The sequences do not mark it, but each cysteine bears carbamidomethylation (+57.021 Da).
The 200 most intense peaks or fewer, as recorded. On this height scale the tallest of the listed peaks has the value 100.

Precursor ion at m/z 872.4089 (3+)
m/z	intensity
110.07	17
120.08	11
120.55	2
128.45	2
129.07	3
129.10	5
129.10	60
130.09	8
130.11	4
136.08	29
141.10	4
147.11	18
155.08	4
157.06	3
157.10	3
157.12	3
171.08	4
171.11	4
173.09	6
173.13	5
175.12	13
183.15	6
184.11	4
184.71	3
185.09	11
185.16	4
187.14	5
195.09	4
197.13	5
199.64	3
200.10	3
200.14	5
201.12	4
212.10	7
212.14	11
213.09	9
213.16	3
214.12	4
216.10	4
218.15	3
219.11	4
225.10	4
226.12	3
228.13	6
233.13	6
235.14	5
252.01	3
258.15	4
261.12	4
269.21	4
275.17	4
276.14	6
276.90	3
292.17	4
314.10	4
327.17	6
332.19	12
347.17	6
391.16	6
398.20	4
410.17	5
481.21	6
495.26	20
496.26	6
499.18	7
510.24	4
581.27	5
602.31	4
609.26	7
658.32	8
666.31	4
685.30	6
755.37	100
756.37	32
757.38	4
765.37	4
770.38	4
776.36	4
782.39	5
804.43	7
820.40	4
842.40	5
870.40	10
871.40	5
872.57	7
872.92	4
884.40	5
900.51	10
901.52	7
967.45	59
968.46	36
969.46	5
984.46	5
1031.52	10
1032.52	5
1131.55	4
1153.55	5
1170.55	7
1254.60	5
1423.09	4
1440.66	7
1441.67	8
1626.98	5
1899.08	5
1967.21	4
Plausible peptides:
1) M(+15.99)KDFFAQYKGETSVPDPYYGGAK (99%)
PTMs: oxidation on M1
Elemental formula: C120H171N27O37S
Monoisotopic mass: 2614.2050 Da
Precursor error: -0.0 ppm
Share of listed intensity explained: 68%
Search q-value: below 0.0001
Precursor neutral mass: 2614.205 Da
Residues the ladder does not order: M1-K2, A6-Q7, Y8-K9, G10-E11, S13-V14
Annotation: 147.11 -> y1 | 218.15 -> y2 | 275.17 -> y3 | 332.19 -> y4 | 495.26 -> y5 | 658.32 -> y6 | 755.37 -> y7 | 870.40 -> y8 | 967.45 -> y9 | 1153.55 -> y11 | 1254.60 -> y12 | 1440.66 -> y14 | 1170.55 -> y21^2 | 276.14 -> b2 | 391.16 -> b3 | 685.30 -> b5 | 884.40 -> b7 | 129.10 -> y1-18 | 130.09 -> y1-17 | 200.14 -> y2-18 | 201.12 -> y2-17 | 258.15 -> y3-17 | 776.36 -> y15-17^2 | 212.14 -> b2-64 | 327.17 -> b3-64 | 820.40 -> b7-64 | 129.07 -> internal GA | 185.09 -> internal PD-28 | 197.13 -> internal VP | 200.10 -> internal AQ | 213.09 -> internal PD | 219.11 -> internal FA | 233.13 -> internal PY-28 | 261.12 -> internal PY | 292.17 -> internal YK | 410.17 -> internal DFF | 481.21 -> internal DFFA | 510.24 -> internal FAQY | 609.26 -> internal PYYGGA | 120.08 -> Imm-F | 136.08 -> Imm-Y | 130.11 -> y1-18 iso1 | 496.26 -> y5 iso1 | 756.37 -> y7 iso1 | 757.38 -> y7 iso2 | 871.40 -> y8 iso1 | 968.46 -> y9 iso1 | 969.46 -> y9 iso2 | 1441.67 -> y14 iso1

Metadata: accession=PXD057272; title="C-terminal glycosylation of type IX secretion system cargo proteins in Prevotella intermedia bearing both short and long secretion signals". Source species: Prevotella intermedia ATCC 25611 = DSM 20706. Sample details: strain: ATCC 25611; medium: brain-heart infusion and tryptic soy broth with hemin, vitamin K and cysteine; time: 24 h growth. The protease here was trypsin. Measurements were performed with Orbitrap Fusion Lumos as the instrument.